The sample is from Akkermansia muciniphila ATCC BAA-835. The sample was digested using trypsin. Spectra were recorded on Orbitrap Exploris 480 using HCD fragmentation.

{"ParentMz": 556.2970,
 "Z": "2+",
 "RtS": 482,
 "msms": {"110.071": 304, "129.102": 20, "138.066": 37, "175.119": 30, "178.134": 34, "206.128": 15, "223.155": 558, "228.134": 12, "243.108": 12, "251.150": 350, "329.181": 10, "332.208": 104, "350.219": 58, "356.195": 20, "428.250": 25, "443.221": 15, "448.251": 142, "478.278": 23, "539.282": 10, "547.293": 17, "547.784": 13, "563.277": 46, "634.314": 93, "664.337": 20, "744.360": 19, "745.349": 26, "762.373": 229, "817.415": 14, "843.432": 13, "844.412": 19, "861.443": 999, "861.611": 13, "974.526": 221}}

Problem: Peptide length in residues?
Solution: It has 10 residues.

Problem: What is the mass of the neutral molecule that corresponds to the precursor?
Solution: 1110.579 Da. Working: subtract the proton mass 1.00728 from the m/z, then multiply by 2.

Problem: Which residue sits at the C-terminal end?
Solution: Arginine (R).

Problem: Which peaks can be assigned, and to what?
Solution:
  861.443 y8
  223.155 a2
  251.150 b2
  110.071 imm H
  762.373 y7
  974.526 y9
  448.251 y4
  332.208 b3-H2O
  634.314 y6
  350.219 b3
  563.277 y5
  175.119 y1
  745.349 y7-NH3
  478.278 b4
  664.337 b6
  744.360 y7-H2O
  844.412 y8-NH3
  547.293 precursor-H2O 2+
  547.784 precursor-NH3 2+
  843.432 y8-H2O
  228.134 internal VQ

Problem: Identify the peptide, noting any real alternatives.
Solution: HIVQADATTR, probability 99%

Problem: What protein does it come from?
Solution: D-3-phosphoglycerate dehydrogenase (Amuc_0705, B2UQ07), residues 114 to 123.

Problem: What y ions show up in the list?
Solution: y1, y4, y5, y6, y7, y8 and y9.